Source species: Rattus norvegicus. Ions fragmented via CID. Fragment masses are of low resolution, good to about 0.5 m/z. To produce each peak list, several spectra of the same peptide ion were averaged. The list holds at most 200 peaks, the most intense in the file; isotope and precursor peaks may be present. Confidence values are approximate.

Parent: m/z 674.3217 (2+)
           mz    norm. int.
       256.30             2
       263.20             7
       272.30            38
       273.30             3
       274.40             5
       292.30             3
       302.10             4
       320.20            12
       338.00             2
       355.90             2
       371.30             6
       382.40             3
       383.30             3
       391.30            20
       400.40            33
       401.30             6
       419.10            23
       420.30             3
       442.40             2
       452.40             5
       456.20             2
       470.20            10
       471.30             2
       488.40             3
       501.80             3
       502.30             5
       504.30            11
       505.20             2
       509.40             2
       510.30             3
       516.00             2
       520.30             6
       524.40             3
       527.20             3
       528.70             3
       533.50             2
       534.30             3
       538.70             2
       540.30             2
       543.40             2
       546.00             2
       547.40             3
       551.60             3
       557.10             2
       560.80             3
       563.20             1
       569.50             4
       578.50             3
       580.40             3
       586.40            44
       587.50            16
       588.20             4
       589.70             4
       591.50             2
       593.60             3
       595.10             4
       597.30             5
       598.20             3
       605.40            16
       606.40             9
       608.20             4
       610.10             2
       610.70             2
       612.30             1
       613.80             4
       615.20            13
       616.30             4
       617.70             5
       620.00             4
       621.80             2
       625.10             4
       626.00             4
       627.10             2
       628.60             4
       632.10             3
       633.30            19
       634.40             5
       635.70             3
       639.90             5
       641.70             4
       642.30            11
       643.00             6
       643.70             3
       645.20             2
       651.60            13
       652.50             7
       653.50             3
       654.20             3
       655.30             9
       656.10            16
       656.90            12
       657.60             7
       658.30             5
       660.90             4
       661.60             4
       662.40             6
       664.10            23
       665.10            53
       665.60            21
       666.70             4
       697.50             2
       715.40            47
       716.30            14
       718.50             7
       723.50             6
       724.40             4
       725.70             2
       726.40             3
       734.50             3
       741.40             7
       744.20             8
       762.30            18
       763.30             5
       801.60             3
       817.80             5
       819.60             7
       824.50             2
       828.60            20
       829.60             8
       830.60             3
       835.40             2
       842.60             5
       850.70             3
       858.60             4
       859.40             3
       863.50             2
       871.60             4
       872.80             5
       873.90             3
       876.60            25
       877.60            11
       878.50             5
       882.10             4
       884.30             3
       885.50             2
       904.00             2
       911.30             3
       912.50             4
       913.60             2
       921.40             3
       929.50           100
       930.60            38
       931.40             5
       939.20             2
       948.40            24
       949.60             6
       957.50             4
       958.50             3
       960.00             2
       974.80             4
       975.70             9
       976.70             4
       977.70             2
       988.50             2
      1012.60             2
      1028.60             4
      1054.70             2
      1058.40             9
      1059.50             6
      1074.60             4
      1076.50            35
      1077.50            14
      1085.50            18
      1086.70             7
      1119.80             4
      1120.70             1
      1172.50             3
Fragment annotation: 272.30 y2, 400.40 y3, 586.40 y4, 715.40 y5, 828.60 y6, 929.50 y7, 1028.60 y8, 1085.50 y9, 263.20 b2, 320.20 b3, 419.10 b4, 520.30 b5, 633.30 b6, 762.30 b7, 948.40 b8, 1076.50 b9, 302.10 b3-H2O, 615.20 b6-H2O, 744.20 b7-H2O, 1058.40 b9-H2O, 391.30 a4, 665.10 p-H2O^2+, 420.30 b4 M+1, 587.50 y4 M+1, 616.30 b6-H2O M+1, 634.40 b6 M+1, 716.30 y5 M+1, 763.30 b7 M+1, 829.60 y6 M+1, 930.60 y7 M+1, 949.60 b8 M+1, 1077.50 b9 M+1, 1086.70 y9 M+1
Proposed peptide: DM[+15.9949]GVTLEWQPR (0.99)
Modifications: oxidation on M2
Cleavages seen: 8 of 10